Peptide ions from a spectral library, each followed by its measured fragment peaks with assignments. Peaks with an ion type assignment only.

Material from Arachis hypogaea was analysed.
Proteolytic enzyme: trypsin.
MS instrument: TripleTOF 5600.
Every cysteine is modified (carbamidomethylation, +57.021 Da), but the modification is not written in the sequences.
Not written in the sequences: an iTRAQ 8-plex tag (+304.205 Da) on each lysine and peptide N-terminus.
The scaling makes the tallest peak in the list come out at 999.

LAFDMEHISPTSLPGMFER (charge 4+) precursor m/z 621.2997
110.069,318 H immonium
175.117,432 y1
305.206,249 tag ion
368.677,158 y6^2+
418.285,455 b1
489.348,186 b2
582.270,368 y4
639.283,655 y5
674.829,158 b9^2+
736.354,999 y6
737.346,156 y6 isotope
751.417,271 b4
1011.496,159 b6
1148.554,613 b7
1615.806,252 b12-18
1633.829,141 b12
Chance of being right: 0.99

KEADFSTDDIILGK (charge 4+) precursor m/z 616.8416
305.210,66 tag ion
369.256,70 b1^2+
451.317,174 y1
508.351,344 y2
621.428,259 y3
643.856,57 b6^2+
734.485,52 y4
737.503,60 b1
809.428,306 b9^2+
866.544,135 b2
937.588,70 b3
1052.634,212 b4
1171.695,74 a5
1199.685,85 b5
1502.813,79 b8
1599.788,71 b9-18
1617.815,999 b9
1730.885,278 b10
Chance of being right: 0.99

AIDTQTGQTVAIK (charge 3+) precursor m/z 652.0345
305.213,335 tag ion
376.241,641 b1
418.294,233 y5^2+
451.308,999 y1
489.338,259 b2
552.358,187 y8-18^2+
564.405,232 y2
576.356,167 a3
604.362,519 b3
635.433,334 y3
705.398,315 b4
815.460,187 b5-18
833.459,259 b5
991.535,158 b7
Chance of being right: 0.99

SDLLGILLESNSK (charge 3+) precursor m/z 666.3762
305.213,337 tag ion
451.325,527 y1
507.279,527 b2
538.363,384 y2
592.339,223 a3
620.347,999 b3
733.448,653 b4
739.445,338 y4
790.455,982 b5
868.449,320 y5
875.559,392 a6
903.552,832 b6
981.533,296 y6
Chance of being right: 0.99